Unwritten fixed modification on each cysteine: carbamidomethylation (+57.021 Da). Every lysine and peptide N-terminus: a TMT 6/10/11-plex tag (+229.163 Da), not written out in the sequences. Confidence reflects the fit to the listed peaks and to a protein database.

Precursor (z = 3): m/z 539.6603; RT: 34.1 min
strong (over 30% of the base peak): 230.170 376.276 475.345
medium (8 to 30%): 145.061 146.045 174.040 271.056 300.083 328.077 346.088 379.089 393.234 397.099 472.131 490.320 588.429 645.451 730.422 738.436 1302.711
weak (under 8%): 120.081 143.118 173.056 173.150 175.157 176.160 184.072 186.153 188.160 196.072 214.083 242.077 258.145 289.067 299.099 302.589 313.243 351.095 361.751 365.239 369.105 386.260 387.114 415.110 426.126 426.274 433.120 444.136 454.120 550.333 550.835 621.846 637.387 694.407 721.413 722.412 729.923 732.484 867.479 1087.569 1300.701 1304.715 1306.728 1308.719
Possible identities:
#1 YKETFNK, 0.99
Elemental formula: C67[13C]12H124N13[15N]3O19
Calculated mass: 1615.9542 Da
Matched intensity: 35%
Bonds covered: 6 of 6
Taxon: Mus musculus
Precursor neutral mass: 1615.959 Da
Order not fixed by the main ion series: none
Ion assignments: immonium F = 120.081, intact tag = 230.170, a1 = 365.239, y1 = 376.276, b1 = 393.234, y2 = 490.320, y3 = 637.387, y4-NH3 = 721.413, b2-H2O = 732.484, y4 = 738.436, y5 = 867.479

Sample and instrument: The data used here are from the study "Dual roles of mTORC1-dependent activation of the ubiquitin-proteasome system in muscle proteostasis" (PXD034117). Species of origin: Mus musculus. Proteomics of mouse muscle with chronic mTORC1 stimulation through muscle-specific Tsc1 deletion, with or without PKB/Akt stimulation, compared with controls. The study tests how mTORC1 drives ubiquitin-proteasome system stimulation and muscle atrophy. Conditions of this sample: material: skeletal muscle. The protease used was trypsin. Mass spectrometer used: Q Exactive HF.